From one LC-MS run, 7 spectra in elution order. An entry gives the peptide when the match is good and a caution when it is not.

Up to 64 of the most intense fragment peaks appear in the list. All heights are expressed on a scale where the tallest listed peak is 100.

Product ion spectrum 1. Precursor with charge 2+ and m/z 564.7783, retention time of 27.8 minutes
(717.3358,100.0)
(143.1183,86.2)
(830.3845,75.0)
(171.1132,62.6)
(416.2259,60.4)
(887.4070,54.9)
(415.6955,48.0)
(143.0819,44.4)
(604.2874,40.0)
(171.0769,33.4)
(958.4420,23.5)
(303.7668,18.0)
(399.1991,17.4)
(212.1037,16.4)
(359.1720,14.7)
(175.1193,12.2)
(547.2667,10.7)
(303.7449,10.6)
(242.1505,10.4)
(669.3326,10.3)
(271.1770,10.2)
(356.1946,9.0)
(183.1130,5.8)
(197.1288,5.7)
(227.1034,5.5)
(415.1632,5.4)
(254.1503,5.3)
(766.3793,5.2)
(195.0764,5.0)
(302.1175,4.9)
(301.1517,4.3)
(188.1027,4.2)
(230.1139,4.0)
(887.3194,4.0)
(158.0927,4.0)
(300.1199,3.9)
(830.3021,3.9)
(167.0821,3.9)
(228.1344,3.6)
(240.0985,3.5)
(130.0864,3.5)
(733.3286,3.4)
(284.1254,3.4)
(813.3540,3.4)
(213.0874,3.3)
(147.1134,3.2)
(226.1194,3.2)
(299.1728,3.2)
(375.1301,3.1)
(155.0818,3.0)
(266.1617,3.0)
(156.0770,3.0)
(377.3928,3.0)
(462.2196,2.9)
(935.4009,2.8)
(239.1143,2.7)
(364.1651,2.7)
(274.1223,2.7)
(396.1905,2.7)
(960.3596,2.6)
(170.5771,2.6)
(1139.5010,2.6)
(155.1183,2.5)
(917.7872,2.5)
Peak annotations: y1 +R 175.1193, y4 +P(+15.99)GA 416.2259, y5 +M 547.2667, y6 +G 604.2874, y7 +P(+15.99) 717.3358, y7++ 359.1720, y8 +P(+15.99) 830.3845, y8++ 415.6955, y9 +G 887.4070, y10 +A 958.4420, b2 +GL 171.1132, b3 +A 242.1505, b4 +G 299.1728, y1-NH3 158.0927, y4-NH3 399.1991, y8-NH3 813.3540, a2 143.1183, a4 271.1770, GP(+15.99)-CO internal 143.0819, GP(+15.99) internal 171.0769, P(+15.99)P(+15.99) internal 227.1034, GP(+15.99)P(+15.99) internal 284.1254, P(+15.99)GM internal 302.1175, P(+15.99)P(+15.99)GM internal 415.1632
Putative peptide: GLAGP(+15.99)P(+15.99)GMP(+15.99)GAR - 75%
Neutral mass: 1127.542 Da

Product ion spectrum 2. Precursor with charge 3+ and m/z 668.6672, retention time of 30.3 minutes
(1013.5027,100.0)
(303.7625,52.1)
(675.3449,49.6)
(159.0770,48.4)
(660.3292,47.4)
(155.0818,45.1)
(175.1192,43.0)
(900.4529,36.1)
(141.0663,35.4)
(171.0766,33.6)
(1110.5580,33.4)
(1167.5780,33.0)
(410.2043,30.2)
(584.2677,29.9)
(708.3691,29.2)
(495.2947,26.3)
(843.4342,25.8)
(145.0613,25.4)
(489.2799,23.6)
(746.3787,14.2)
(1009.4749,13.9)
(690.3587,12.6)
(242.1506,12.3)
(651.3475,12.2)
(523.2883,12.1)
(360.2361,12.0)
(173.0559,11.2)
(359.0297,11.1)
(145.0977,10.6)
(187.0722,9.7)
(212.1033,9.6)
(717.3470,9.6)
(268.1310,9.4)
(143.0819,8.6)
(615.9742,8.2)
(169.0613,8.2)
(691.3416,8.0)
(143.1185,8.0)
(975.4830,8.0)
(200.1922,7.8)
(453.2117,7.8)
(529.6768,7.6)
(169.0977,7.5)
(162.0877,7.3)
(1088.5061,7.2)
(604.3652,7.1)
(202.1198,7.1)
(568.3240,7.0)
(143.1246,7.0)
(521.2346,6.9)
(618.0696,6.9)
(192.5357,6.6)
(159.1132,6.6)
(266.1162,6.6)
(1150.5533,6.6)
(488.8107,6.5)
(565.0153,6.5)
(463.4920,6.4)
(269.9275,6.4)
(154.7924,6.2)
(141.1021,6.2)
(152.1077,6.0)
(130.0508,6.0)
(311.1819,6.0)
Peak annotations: y1 +R 175.1192, y3 +GK 360.2361, y4 +E 489.2799, y6 +GE 675.3449, y7 +A 746.3787, y8 +P 843.4342, y9 +G 900.4529, y10 +P(+15.99) 1013.5027, y11 +P 1110.5580, y12 +G 1167.5780, b2 +GE 187.0722, y12-NH3 1150.5533, b2-H2O 169.0613, b3-H2O 266.1162, b6-H2O 521.2346, b8-H2O 691.3416, a2 159.0770, PA-CO internal 141.1021, P(+15.99)G-CO internal 143.0819, PG internal 155.0818, PA internal 169.0977, P(+15.99)G internal 171.0766, IQ internal 242.1506, GPP(+15.99) internal 268.1310, PGPTG internal 410.2043, PGPTGI internal 523.2883
Putative peptide: GEPGPTGIQGPP(+15.99)GPAGEEGKR - 75%
Neutral mass: 2002.980 Da

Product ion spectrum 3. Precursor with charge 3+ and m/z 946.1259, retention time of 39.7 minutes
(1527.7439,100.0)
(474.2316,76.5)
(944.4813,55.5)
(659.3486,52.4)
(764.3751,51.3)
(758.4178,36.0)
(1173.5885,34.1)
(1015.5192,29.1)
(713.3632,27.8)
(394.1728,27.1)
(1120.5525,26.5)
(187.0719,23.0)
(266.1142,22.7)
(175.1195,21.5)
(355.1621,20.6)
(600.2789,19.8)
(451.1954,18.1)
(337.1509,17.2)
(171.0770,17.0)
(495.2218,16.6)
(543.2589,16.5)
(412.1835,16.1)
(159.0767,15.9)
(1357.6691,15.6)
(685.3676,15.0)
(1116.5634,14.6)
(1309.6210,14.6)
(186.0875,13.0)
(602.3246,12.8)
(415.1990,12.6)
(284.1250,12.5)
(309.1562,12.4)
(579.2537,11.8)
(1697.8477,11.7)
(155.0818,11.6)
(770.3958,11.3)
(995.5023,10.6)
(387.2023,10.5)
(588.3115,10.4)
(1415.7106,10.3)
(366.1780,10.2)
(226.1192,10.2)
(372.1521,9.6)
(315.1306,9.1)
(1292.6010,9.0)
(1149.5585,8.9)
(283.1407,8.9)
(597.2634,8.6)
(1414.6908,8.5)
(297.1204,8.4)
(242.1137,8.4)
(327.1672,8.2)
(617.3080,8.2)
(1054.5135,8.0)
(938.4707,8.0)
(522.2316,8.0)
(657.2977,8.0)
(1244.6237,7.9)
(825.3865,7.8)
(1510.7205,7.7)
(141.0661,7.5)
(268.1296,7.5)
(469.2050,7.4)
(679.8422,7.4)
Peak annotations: y1 +R 175.1195, y4 +P(+15.99)GE 474.2316, y5 +K 602.3246, y6 +G 659.3486, y7 +V 758.4178, y9 +GE 944.4813, y10 +A 1015.5192, y11 +T 1116.5634, y12 +G 1173.5885, y13 +A 1244.6237, y14 +P(+15.99) 1357.6691, y15 +G 1414.6908, y16 +P(+15.99) 1527.7439, y16++ 764.3751, y18 +GL 1697.8477, y23++ 1120.5525, b2 +GE 187.0719, b3 +Q 315.1306, b4 +G 372.1521, b5 +P 469.2050, b7 +AG 597.2634, b14 1309.6210, y16-NH3 1510.7205, b3-H2O 297.1204, b5-H2O 451.1954, b6-H2O 522.2316, b7-H2O 579.2537, b14-NH3 1292.6010, a2 159.0767, GP internal 155.0818, P(+15.99)G internal 171.0770, QG internal 186.0875, GPA internal 226.1192, GP(+15.99)A internal 242.1137, GPP(+15.99) internal 268.1296, QGP internal 283.1407, P(+15.99)GP(+15.99) internal 284.1250, P(+15.99)GP(+15.99)A internal 355.1621, EQGP internal 412.1835, PP(+15.99)GF internal 415.1990, PP(+15.99)GFQ internal 543.2589, PP(+15.99)GFQG internal 600.2789
Putative peptide: GEQGPAGPP(+15.99)GFQGLP(+15.99)GP(+15.99)AGTAGEVGKP(+15.99)GER - 65%
Neutral mass: 2835.356 Da

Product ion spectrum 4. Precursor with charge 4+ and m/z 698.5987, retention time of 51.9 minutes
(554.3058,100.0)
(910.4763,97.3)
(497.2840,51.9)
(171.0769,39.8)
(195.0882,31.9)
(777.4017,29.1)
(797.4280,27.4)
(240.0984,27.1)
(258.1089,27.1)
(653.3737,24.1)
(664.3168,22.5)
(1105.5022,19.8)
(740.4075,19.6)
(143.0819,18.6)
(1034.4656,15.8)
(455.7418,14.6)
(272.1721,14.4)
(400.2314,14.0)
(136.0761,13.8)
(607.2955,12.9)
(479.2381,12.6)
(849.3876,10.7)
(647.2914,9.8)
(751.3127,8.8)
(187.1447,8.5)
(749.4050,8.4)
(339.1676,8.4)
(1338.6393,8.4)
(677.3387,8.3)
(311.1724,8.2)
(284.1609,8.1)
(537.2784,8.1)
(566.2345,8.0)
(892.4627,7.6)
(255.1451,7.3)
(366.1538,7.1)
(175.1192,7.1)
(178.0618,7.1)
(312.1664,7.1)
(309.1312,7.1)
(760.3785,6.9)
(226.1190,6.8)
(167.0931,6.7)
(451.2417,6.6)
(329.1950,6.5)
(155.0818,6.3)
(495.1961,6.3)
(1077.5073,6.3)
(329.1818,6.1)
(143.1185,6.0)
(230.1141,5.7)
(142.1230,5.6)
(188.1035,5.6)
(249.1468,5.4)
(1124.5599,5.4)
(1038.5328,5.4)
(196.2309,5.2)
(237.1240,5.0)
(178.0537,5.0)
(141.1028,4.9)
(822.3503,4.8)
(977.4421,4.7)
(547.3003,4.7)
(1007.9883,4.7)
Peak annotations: y1 +R 175.1192, y2 +P 272.1721, y3 +G 329.1950, y4 +A 400.2314, y5 +P 497.2840, y5++ 249.1468, y6 +G 554.3058, y7 +V 653.3737, y8 +S 740.4075, y9 +G 797.4280, y10 +P(+15.99) 910.4763, y10++ 455.7418, y12 +GA 1038.5328, y15 +GDQ 1338.6393, y22++ 1007.9883, b2 +GH 195.0882, b3 +N 309.1312, b4 +G 366.1538, b5 +L 479.2381, b6 +Q 607.2955, b7 +G 664.3168, b8 +L 777.4017, y2-NH3 255.1451, y3-NH3 312.1664, y6-NH3 537.2784, y10-H2O 892.4627, b7-NH3 647.2914, b8-NH3 760.3785, a2 167.0931, a5 451.2417, a8 749.4050, P(+15.99)G-CO internal 143.0819, GP internal 155.0818, P(+15.99)G internal 171.0769, GPA internal 226.1190, P(+15.99)GS-H2O internal 240.0984, P(+15.99)GS internal 258.1089, GLP(+15.99) internal 284.1609
Putative peptide: GHNGLQGLP(+15.99)GLAGQHGDQGAP(+15.99)GSVGPAGPR - 65%
Neutral mass: 2790.366 Da

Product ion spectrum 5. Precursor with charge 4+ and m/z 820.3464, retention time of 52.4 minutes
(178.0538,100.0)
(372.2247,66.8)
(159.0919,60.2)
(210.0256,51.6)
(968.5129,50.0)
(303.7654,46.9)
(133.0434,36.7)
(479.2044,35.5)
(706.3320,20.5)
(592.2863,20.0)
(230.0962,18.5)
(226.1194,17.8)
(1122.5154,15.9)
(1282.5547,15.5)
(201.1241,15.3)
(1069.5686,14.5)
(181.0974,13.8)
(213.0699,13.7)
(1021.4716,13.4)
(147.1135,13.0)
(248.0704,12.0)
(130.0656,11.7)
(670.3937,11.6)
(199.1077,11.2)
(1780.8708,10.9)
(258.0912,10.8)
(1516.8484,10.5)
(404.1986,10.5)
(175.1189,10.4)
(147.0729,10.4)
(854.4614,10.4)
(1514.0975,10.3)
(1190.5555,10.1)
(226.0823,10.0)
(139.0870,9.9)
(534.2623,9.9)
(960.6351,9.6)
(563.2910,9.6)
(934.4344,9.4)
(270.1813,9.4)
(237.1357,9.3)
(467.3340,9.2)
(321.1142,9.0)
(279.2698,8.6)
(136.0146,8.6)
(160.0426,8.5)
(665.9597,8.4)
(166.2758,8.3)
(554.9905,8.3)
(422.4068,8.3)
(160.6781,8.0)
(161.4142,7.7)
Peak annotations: y1 +R 175.1189, y4 +C(+57.02)GS 479.2044, y5 +L 592.2863, y6 +N 706.3320, y8 +DI 934.4344, y9 +S 1021.4716, y10 +T 1122.5154, y11 +C(+57.02) 1282.5547, b2 +C(+57.02)P 258.0912, a1 133.0434, a2 230.0962
Putative peptide: C(+57.02)PPGFTQHHTSC(+57.02)IDNNEC(+57.02)TSDINLC(+57.02)GSR selected as M+1 - 85%
Calculated monoisotopic mass: 3276.3441 Da
Bonds covered: 9 of 27
Neutral mass: 3277.356 Da (M+1 peak)

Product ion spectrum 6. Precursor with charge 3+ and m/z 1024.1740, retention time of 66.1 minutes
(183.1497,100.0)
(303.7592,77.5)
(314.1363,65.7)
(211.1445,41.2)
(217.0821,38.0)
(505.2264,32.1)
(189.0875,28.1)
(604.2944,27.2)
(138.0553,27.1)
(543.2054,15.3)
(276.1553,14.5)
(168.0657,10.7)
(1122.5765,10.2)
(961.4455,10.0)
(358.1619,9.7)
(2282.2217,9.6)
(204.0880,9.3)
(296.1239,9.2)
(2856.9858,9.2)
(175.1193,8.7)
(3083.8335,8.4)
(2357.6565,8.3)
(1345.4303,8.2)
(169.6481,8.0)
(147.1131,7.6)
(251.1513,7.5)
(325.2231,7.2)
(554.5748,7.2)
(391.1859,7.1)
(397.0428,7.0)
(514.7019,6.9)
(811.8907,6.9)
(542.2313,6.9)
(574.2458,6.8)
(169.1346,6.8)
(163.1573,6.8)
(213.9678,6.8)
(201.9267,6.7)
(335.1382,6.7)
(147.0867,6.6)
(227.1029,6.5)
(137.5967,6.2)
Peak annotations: y1 +K 147.1131, y2 +E 276.1553, y3 +D 391.1859, y4 +N 505.2264, y5 +V 604.2944, y8 +DEI 961.4455, b2 +SE 217.0821, b3 +P 314.1363, b3-H2O 296.1239, a2 189.0875, PVK internal 325.2231, DEI internal 358.1619, PESND internal 543.2054
Putative peptide: SEPIPESNDGPVKVVVAENFDEIVNDEK selected as M+1 - 85%
Calculated monoisotopic mass: 3068.4826 Da
Bonds covered: 8 of 27
Neutral mass: 3069.500 Da (M+1 peak)

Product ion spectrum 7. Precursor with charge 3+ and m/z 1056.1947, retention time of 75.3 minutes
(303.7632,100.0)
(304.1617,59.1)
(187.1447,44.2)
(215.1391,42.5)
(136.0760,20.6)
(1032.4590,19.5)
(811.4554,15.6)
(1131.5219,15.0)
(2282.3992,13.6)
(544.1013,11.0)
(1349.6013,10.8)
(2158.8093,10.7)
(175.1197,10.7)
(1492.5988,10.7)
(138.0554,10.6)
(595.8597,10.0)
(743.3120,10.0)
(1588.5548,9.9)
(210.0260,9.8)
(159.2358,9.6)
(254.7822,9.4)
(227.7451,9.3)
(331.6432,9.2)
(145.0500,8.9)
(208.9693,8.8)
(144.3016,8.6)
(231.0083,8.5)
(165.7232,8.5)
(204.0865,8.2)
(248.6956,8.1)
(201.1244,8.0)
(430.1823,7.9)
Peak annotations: y1 +R 175.1197, y2 +E 304.1617, y9 1032.4590, y10 +V 1131.5219, y12 +SM 1349.6013, b2 +TI 215.1391, a2 187.1447
Putative peptide: TILQM(+15.99)SLDHHIVTPLTSMVIENEAGDER selected as M+1 - 40%; alternatively TILQMSLDHHIVTP(+15.99)LTSMVIENEAGDER selected as M+1 - 15%
Neutral mass: 3165.562 Da (M+1 peak)

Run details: The material is from Equus caballus. Sample conditions: material: dental pulp of cheek tooth; extract: guanidine hydrochloride extract. Protein cleavage by trypsin. Tandem mass spectra were obtained on Q Exactive HF.